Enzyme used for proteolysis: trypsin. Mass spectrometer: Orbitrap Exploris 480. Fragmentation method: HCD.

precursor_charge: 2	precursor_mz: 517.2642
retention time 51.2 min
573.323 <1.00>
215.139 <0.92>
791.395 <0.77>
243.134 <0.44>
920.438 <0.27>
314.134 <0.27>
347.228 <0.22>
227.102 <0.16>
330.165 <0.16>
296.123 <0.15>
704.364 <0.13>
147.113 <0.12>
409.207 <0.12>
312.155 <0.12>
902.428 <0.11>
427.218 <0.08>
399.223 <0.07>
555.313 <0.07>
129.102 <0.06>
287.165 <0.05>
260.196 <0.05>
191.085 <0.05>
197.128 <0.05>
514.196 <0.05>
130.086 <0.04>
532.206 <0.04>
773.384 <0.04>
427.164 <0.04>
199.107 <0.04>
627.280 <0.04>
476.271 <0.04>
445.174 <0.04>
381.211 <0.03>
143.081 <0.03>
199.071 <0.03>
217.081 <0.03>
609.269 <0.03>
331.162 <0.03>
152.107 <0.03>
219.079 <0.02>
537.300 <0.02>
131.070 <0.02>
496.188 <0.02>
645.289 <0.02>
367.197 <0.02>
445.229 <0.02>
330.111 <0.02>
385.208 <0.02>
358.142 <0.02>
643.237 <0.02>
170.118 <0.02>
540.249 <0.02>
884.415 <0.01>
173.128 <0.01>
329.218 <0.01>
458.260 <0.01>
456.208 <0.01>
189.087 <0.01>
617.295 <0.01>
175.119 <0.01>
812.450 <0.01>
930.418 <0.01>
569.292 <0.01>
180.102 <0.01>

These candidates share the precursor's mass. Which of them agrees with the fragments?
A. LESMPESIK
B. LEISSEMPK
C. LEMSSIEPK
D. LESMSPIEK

The answer is A. Tally of matched b and y ions: 11 for A, 4 for B, 6 for C and 9 for D.

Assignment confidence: 99%
Assigned peaks: 129.102 (y(1)-H2O), 130.086 (y(1)-NH3), 147.113 (y(1)), 189.087 (internal ES-CO), 191.085 (internal SM-CO), 199.071 (internal ES-H2O), 199.107 (internal PE-CO), 215.139 (a(2)), 217.081 (internal ES), 219.079 (internal SM), 227.102 (internal PE), 243.134 (b(2)), 260.196 (y(2)), 287.165 (y(5)²⁺), 296.123 (internal PES-H2O), 312.155 (b(3)-H2O), 314.134 (internal PES), 329.218 (y(3)-H2O), 330.165 (b(3)), 347.228 (y(3)), 358.142 (internal MPE), 427.218 (internal PESI), 445.174 (internal ESMP), 458.260 (y(4)-H2O), 476.271 (y(4)), 540.249 (b(5)-H2O), 555.313 (y(5)-H2O), 573.323 (y(5)), 704.364 (y(6)), 773.384 (y(7)-H2O), 791.395 (y(7)), 902.428 (y(8)-H2O), 920.438 (y(8))